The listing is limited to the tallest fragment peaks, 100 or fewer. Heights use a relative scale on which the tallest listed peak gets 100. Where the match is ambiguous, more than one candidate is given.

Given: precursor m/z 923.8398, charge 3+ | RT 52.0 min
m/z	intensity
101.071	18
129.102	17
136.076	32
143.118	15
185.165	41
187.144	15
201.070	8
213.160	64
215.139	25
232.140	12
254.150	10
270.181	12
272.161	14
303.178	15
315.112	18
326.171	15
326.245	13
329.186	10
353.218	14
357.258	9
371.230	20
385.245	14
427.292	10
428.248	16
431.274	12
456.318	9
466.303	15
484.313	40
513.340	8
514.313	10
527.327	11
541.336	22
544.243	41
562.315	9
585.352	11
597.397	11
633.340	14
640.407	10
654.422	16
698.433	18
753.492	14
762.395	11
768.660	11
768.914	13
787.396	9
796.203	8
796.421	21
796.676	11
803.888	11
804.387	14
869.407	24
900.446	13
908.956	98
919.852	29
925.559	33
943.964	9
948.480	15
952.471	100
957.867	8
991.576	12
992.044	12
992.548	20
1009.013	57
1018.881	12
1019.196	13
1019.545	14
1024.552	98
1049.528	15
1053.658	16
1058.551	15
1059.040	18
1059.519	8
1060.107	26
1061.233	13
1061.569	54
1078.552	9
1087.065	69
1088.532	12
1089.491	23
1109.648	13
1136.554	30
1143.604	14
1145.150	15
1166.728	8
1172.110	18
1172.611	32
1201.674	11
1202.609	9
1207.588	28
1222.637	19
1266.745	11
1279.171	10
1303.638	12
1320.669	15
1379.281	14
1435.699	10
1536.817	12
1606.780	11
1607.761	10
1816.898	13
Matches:
1. IVITGIGVISPLGNDLASTWEAMKAGR: 99%
Modifications: none
Formula: C123H205N33O37S
Precursor mass error: +2.9 ppm
Share of listed intensity explained: 52%
Bond coverage: 21 of 26
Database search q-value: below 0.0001
Source protein: 3-oxoacyl-[acyl-carrier-protein] synthase 2 (Amuc_1327, B2UKM8)
Position in protein: 6-32
Organism: Akkermansia muciniphila
Matched peaks: 232.140 [y2 +GR] | 303.178 [y3 +A] | 431.274 [y4 +K] | 562.315 [y5 +M] | 762.395 [y7 +EA] | 948.480 [y8 +W] | 1049.528 [y9 +T] | 1136.554 [y10 +S] | 1207.588 [y11 +A] | 1320.669 [y12 +L] | 1435.699 [y13 +D] | 1606.780 [y15 +GN] | 803.888 [y15^2+] | 1816.898 [y17 +PL] | 908.956 [y17^2+] | 952.471 [y18^2+ +S] | 1009.013 [y19^2+ +I] | 1058.551 [y20^2+ +V] | 1087.065 [y21^2+ +G] | 1143.604 [y22^2+ +I] | 1172.110 [y23^2+ +G] | 1222.637 [y24^2+ +T] | 1279.171 [y25^2+ +I] | 213.160 [b2 +IV] | 326.245 [b3 +I] | 427.292 [b4 +T] | 484.313 [b5 +G] | 597.397 [b6 +I] | 654.422 [b7 +G] | 753.492 [b8 +V] | 1303.638 [y12-NH3] | 900.446 [y17-NH3^2+] | 943.964 [y18-NH3^2+] | 1078.552 [y21-NH3^2+] | 466.303 [b5-H2O] | 185.165 [a2] | 456.318 [a5] | 187.144 [internal-IT-CO] | 215.139 [internal-IT] | 254.150 [internal-ITG-H2O] | 270.181 [internal-IGV] | 272.161 [internal-ITG] | 371.230 [internal-VITG] | 385.245 [internal-ITGI] | 804.387 [y15^2+ M+1] | 1172.611 [y23^2+ M+1]

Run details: Species of origin: Akkermansia muciniphila ATCC BAA-835. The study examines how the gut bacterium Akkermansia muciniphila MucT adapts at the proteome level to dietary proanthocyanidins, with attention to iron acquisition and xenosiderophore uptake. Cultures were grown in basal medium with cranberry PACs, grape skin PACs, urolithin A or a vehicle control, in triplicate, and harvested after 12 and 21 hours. Enzyme used for proteolysis: trypsin. Instrument = Orbitrap Exploris 480; fragmentation = HCD.